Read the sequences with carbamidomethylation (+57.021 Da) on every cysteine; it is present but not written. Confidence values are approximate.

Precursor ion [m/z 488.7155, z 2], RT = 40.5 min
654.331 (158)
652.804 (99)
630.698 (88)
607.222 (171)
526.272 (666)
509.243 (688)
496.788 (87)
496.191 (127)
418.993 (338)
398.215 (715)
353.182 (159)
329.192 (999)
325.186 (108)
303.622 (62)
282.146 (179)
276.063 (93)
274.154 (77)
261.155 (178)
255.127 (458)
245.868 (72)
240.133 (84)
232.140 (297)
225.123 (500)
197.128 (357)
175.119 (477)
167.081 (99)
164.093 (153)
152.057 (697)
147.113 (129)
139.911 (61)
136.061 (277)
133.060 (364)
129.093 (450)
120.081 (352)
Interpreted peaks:
y1 175.119
y2 232.140
y3 329.192
y4 496.191
b2 225.123
b3 282.146
b4 353.182
y4-H3PO4 398.215
y5-H3PO4 526.272
y5-NH3 607.222
y5-H2O++ 303.622
y7-H3PO4 654.331
a2 197.128
a4 325.186
Best candidate: (-17.03)-QLGAQS(+79.97)PGR [very high]
Mods: cyclisation to pyroglutamate on the N-terminus and phosphorylation on S6
Precursor error: -1.1 ppm
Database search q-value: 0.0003
Residues the ladder does not order: Q1-L2

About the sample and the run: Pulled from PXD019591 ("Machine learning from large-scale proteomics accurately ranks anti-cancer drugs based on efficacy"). Sample origin: Homo sapiens. Recorded for this sample: material: cancer cell line. The protease here was trypsin. Recorded on Q Exactive Plus.